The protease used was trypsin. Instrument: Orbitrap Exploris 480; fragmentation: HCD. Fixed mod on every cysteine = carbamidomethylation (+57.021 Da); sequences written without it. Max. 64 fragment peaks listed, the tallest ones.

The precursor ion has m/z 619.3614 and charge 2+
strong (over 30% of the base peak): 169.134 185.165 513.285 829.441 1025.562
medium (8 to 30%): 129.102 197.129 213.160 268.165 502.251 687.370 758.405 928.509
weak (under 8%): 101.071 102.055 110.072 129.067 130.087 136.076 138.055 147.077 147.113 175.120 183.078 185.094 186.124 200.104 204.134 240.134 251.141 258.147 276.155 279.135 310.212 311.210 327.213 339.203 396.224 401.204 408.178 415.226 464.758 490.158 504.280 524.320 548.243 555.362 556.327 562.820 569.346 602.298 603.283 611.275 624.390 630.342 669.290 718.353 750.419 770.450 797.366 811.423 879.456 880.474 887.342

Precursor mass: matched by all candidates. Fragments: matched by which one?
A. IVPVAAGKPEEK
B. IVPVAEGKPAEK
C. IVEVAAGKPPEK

Option: A; peptide: IVPVAAGKPEEK. The number of matched b and y ions is 15 for A, 12 for B and 6 for C.

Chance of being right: 0.99
Assigned peaks: y10^2+ = 513.285, y8 = 829.441, y10 = 1025.562, internal VP-CO = 169.134, a2 = 185.165, internal VP = 197.129, b2 = 213.160, y7 = 758.405, y6 = 687.370, internal PVA = 268.165, y4 = 502.251, y1-H2O = 129.102, y9 = 928.509, internal PVAA = 339.203, y2 = 276.155, internal PVAAGK = 524.320, y8^2+ = 415.226, y1 = 147.113, y11^2+ = 562.820, y9^2+ = 464.758, y2-H2O = 258.147, b3 = 310.212, internal AAG = 200.104, immonium E = 102.055, y10-H2O^2+ = 504.280, internal AG-CO = 101.071, internal AG = 129.067, y8-H2O = 811.423, y1-NH3 = 130.087, y5 = 630.342, internal GK = 186.124, internal PVAAG = 396.224